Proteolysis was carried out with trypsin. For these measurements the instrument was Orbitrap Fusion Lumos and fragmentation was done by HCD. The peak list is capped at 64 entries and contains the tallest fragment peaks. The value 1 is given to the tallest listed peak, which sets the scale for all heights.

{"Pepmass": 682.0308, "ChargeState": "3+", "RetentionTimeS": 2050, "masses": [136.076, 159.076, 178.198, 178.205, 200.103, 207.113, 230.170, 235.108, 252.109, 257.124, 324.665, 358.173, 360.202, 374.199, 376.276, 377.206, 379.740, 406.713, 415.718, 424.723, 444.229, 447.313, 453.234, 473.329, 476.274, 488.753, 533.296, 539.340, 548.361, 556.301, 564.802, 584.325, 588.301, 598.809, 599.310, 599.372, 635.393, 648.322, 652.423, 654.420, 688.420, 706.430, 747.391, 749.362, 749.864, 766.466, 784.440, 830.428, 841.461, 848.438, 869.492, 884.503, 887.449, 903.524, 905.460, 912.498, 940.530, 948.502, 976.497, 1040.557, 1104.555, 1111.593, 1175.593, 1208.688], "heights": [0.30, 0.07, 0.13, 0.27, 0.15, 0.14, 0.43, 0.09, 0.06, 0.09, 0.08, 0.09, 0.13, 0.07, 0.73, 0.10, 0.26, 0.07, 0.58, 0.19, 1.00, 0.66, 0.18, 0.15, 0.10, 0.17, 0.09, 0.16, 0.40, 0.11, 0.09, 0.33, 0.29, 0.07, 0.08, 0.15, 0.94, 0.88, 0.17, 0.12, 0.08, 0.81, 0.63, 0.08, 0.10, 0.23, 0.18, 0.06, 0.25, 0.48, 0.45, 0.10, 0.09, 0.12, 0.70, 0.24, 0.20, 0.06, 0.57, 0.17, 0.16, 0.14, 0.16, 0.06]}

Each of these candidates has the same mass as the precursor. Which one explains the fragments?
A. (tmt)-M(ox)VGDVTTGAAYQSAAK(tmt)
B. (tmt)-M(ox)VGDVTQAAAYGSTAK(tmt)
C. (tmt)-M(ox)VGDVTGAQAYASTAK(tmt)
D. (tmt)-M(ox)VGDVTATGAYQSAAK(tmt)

C
Ion matches (b and y): 8 for A, 11 for B, 17 for C and 8 for D.

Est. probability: 0.99
What each peak is: y1 376.276 | y2 447.313 | y3 548.361 | y4 635.393 | y5 706.430 | y6 869.492 | y7 940.530 | b1 377.206 | b2 476.274 | b3 533.296 | b4 648.322 | b5 747.391 | b6 848.438 | b7 905.460 | b8 976.497 | b9 1104.555 | b10 1175.593 | y5-H2O 688.420 | b4-CH4SO 584.325 | b6-CH4SO 784.440 | b6-H2O 830.428 | b7-CH4SO 841.461 | b7-H2O 887.449 | b8-CH4SO 912.498 | b9-CH4SO 1040.557 | b10-CH4SO 1111.593 | a8 948.502 | int(TG) 159.076 | int(AQ) 200.103 | int(AY-CO) 207.113 | int(AY) 235.108 | int(GAQ) 257.124 | int(TGAQ) 358.173 | Y immonium 136.076 | whole tag 230.170